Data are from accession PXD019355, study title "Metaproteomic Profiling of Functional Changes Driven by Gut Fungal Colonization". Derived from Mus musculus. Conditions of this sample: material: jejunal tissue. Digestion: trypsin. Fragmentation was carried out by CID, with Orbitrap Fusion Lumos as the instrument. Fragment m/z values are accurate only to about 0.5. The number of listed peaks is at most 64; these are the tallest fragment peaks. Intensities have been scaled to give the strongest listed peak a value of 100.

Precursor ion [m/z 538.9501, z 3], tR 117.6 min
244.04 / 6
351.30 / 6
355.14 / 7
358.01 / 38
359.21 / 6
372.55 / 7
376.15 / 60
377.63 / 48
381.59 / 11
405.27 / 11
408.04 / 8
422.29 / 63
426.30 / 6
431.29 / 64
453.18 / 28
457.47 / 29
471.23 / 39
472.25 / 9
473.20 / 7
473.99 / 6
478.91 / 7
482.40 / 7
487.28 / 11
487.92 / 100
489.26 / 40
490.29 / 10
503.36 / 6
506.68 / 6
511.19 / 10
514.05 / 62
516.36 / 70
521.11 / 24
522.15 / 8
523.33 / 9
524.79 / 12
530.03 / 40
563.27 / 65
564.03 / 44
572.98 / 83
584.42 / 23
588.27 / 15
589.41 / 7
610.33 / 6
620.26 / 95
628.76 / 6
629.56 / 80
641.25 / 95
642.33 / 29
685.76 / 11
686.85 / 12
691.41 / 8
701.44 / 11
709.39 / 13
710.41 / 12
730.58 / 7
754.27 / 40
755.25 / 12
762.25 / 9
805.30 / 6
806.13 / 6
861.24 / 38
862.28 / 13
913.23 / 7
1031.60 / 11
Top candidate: [+229.1629]-GVC[+57.0215]DTVLGLLDSH
Probability correct: 0.99
Next best: none found
PTMs: a TMT 6/10/11-plex tag on the N-terminus and carbamidomethylation on C3; Share of listed intensity explained: 62%; Backbone bonds with an ion: 8 of 12; Source protein: 14-3-3 protein sigma (Sfn, O70456); Protein positions: 94-106; Observed mass: 1613.828 Da; Termini: one end was not made by the enzyme; Order taken from the database: G1-T5
Interpreted peaks:
358.01 y3
471.23 y4
584.42 y5
641.25 y6
754.27 y7
377.63 y7²⁺
762.25 b5
861.24 b6
431.29 b6²⁺
487.92 b7²⁺
1031.60 b8
516.36 b8²⁺
572.98 b9²⁺
629.56 b10²⁺
686.85 b11²⁺
730.58 b12²⁺
453.18 y4-H2O
422.29 b6-H2O²⁺
478.91 b7-H2O²⁺
620.26 b10-H2O²⁺
359.21 y3 M+1
472.25 y4 M+1
642.33 y6 M+1
755.25 y7 M+1
862.28 b6 M+1